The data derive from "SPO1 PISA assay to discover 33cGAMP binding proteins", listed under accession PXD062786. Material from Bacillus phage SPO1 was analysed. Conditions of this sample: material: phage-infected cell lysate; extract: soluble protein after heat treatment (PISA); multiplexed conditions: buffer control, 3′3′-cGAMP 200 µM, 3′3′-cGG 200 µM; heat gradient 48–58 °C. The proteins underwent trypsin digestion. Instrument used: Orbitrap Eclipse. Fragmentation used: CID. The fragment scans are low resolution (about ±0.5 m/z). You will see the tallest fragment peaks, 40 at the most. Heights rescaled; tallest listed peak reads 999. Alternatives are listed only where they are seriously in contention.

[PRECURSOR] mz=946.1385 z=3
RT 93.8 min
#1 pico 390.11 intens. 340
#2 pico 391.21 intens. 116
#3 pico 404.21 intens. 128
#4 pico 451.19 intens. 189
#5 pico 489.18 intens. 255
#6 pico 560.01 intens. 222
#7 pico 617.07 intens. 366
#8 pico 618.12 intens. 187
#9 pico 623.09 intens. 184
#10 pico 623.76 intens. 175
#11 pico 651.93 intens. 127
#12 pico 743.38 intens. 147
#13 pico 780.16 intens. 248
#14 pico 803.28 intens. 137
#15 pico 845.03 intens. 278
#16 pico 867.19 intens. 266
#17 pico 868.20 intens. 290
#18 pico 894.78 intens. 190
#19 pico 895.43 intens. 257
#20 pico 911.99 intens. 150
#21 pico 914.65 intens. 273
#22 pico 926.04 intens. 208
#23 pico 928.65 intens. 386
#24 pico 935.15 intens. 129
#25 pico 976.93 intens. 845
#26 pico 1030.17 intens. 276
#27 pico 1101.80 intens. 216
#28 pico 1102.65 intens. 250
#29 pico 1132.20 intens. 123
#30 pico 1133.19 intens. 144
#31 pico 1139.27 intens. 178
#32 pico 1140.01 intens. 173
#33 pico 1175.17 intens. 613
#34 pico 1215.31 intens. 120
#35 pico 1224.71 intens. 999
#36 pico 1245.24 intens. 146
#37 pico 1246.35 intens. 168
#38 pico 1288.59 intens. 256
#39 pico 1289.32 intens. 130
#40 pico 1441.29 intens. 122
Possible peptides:
* (+304.21)-VSGDNQVQLGGSGTTTYSYGAVQSR (confidence 90%)
Matched intensity: 41%
Bond coverage: 9 of 24
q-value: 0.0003
Protein match: Gp2.52 (2.52, B6V2M5)
Location: 329-353
Protein's organism: Bacillus phage
Residues the ladder does not order: S2-Q8, L9-T14, T15-Y17, Q23-R25
Peak annotations:
#1 pico 390.11 intens. 340 = y_3
#2 pico 391.21 intens. 116 = y_3 iso1
#3 pico 404.21 intens. 128 = b_1
#4 pico 451.19 intens. 189 = n/a
#5 pico 489.18 intens. 255 = y_4
#6 pico 560.01 intens. 222 = y_5
#7 pico 617.07 intens. 366 = y_6
#8 pico 618.12 intens. 187 = y_6 iso1
#9 pico 623.09 intens. 184 = n/a
#10 pico 623.76 intens. 175 = n/a
#11 pico 651.93 intens. 127 = n/a
#12 pico 743.38 intens. 147 = b_13-H2O(2+)
#13 pico 780.16 intens. 248 = y_7
#14 pico 803.28 intens. 137 = b_14(2+)
#15 pico 845.03 intens. 278 = n/a
#16 pico 867.19 intens. 266 = y_8
#17 pico 868.20 intens. 290 = n/a
#18 pico 894.78 intens. 190 = b_16-H2O(2+)
#19 pico 895.43 intens. 257 = n/a
#20 pico 911.99 intens. 150 = n/a
#21 pico 914.65 intens. 273 = n/a
#22 pico 926.04 intens. 208 = n/a
#23 pico 928.65 intens. 386 = n/a
#24 pico 935.15 intens. 129 = n/a
#25 pico 976.93 intens. 845 = b_17-H2O(2+) or b_17-NH3(2+)
#26 pico 1030.17 intens. 276 = y_9 or y_20(2+)
#27 pico 1101.80 intens. 216 = n/a
#28 pico 1102.65 intens. 250 = n/a
#29 pico 1132.20 intens. 123 = b_8
#30 pico 1133.19 intens. 144 = n/a
#31 pico 1139.27 intens. 178 = b_20(2+)
#32 pico 1140.01 intens. 173 = n/a
#33 pico 1175.17 intens. 613 = n/a
#34 pico 1215.31 intens. 120 = y_11-NH3 or b_22-H2O(2+)
#35 pico 1224.71 intens. 999 = n/a
#36 pico 1245.24 intens. 146 = n/a
#37 pico 1246.35 intens. 168 = n/a
#38 pico 1288.59 intens. 256 = n/a
#39 pico 1289.32 intens. 130 = n/a
#40 pico 1441.29 intens. 122 = n/a